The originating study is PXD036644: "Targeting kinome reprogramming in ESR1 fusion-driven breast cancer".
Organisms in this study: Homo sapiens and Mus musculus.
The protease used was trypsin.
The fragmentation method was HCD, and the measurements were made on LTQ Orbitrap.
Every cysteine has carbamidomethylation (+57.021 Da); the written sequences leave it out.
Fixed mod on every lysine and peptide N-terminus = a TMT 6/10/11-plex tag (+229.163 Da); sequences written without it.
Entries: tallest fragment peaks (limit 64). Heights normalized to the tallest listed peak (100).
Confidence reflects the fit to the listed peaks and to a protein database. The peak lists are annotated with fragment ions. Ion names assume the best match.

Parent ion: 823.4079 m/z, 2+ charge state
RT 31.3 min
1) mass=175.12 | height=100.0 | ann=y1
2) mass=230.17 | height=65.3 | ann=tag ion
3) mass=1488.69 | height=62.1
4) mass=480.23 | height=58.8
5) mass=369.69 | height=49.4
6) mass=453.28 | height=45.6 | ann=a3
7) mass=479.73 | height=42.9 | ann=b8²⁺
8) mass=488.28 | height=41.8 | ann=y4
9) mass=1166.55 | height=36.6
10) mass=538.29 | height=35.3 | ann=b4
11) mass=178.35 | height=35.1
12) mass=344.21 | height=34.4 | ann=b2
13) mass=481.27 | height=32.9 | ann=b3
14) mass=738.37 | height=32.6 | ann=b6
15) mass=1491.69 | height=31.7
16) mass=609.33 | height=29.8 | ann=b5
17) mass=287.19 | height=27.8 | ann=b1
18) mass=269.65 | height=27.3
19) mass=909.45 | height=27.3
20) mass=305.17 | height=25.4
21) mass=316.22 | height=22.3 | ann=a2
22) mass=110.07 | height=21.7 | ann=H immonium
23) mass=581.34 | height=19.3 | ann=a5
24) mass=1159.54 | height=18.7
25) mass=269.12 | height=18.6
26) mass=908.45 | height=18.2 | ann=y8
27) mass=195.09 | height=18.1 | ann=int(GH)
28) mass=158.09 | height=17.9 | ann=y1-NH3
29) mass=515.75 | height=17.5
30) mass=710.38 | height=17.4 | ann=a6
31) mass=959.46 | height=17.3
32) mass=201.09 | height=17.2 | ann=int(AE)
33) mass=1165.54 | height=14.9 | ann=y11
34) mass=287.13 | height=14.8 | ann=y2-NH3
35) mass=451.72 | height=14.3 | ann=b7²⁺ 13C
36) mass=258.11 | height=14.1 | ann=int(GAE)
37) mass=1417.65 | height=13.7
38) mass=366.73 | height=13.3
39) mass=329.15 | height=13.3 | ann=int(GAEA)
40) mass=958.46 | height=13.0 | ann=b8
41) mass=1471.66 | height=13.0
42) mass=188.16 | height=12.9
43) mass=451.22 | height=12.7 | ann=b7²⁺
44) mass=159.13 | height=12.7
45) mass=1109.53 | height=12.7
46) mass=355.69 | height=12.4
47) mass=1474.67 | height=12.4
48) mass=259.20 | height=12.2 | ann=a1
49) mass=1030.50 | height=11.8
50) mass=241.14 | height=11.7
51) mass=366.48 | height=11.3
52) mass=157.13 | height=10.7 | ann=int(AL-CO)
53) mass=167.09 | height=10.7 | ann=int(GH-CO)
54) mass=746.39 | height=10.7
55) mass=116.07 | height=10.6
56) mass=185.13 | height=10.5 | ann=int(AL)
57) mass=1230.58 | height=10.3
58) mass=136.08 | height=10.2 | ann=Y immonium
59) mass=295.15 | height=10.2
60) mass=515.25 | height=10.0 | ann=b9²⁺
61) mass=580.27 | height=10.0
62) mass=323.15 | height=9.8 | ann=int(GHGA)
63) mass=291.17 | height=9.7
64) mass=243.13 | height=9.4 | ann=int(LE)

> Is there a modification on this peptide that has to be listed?
No modification to report.

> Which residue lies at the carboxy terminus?
R, arginine.

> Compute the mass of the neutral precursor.
Take the m/z, subtract 1.00728, multiply what remains by 2, and you get 1644.801 Da.

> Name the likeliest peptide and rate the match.
GGHGAEYGAEALER
Chance of being right: 0.99